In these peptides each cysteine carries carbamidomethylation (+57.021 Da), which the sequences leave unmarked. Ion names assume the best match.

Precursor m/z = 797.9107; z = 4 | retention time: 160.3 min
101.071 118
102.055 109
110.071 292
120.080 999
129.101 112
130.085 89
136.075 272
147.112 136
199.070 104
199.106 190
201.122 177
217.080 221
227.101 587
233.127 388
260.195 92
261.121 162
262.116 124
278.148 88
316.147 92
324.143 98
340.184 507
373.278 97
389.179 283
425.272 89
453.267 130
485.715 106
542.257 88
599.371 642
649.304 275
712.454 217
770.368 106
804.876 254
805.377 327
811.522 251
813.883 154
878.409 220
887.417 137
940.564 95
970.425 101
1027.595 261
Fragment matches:
147.112: y1 +K
260.195: y2 +I
373.278: y3 +L
599.371: y5 +PE
712.454: y6 +I
811.522: y7 +V
940.564: y8 +E
1027.595: y9 +S
262.116: b2 +FN
970.425: b7
485.715: b7(2+)
324.143: b7(3+)
542.257: b8(2+) +I
649.304: b10(2+) +VD
770.368: b12(2+) +IE
813.883: b13(2+) +S
887.417: b14(2+) +F
129.101: y1-H2O
130.085: y1-NH3
804.876: b13-H2O(2+)
878.409: b14-H2O(2+)
199.070: internal-ES-H2O
199.106: internal-PE-CO
217.080: internal-ES
227.101: internal-PE
233.127: internal-PY-CO
261.121: internal-PY
316.147: internal-SEV
340.184: internal-IPE
389.179: internal-PYQ
453.267: internal-IPEL
101.071: immonium Q
102.055: immonium E
110.071: immonium H
120.080: immonium F
136.075: immonium Y
805.377: b13-H2O(2+) iso1
Match: FNTFHWHIVDIESFPYQSEVIPELIK (0.99)
PTMs: none; Calculated monoisotopic mass: 3187.6019 Da; Precursor error: +3.7 ppm; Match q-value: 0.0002; Protein match: Beta-hexosaminidase (Bma-hex-1, A0A4E9EV86); Protein positions: 206-231; Species: Brugia malayi; Observed mass: 3187.614 Da; Order taken from the database: F1-N2, T3-H7, V9-D10, I11-E12, P15-Q17, P22-E23

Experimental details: The sample is from Brugia malayi. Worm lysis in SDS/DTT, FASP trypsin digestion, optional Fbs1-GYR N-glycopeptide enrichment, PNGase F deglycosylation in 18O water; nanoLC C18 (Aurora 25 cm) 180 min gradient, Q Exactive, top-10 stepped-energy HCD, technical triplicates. The proteins had been digested by trypsin. Measured on Q Exactive (HCD).